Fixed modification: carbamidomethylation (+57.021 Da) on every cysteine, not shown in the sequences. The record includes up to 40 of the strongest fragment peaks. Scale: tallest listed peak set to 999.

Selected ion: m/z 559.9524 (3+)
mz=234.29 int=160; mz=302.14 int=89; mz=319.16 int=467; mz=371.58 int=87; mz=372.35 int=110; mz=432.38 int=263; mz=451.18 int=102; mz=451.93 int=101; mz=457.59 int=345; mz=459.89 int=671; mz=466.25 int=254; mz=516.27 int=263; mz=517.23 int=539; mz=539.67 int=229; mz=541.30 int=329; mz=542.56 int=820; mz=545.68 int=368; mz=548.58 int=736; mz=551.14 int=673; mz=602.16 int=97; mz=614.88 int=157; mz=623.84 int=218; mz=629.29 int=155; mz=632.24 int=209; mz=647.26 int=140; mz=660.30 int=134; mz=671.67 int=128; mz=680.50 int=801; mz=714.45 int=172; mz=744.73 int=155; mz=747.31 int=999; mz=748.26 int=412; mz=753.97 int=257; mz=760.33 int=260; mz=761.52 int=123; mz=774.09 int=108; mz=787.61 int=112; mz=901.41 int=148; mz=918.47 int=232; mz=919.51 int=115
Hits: {"NGFIQSLK(carb)DDPSVSK": 0.90}
Precursor mass error: -0.9 ppm
Share of listed intensity explained: 56%
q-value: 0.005
Protein's organism: Staphylococcus aureus
Order not shown by the fragments: N1-G2, Q5-S6, P11-V13, S14-K15
Peak identities:
y2 234.29
b3-NH3 302.14
b3 319.16
b4 432.38
y8(2+) 459.89
b8(2+) 466.25
y9(2+) 516.27
y5 517.23
y11(2+) 623.84
b6-H2O 629.29
y6 632.24
b6 647.26
y12(2+) 680.50
y7 747.31
y7 M+1 748.26
y13(2+) 753.97
b7 760.33
b7 M+1 761.52
y8 918.47
y8 M+1 919.51

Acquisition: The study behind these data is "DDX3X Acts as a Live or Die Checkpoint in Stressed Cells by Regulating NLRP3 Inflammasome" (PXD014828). The material is from Mus musculus. The sample: material: bone marrow-derived macrophages; extract: antibody immunoprecipitate, in-gel trypsin/LysC digest. Digested with trypsin. What were the spectra measured on? Q Exactive. Expect fragment mass errors of up to 0.5 m/z.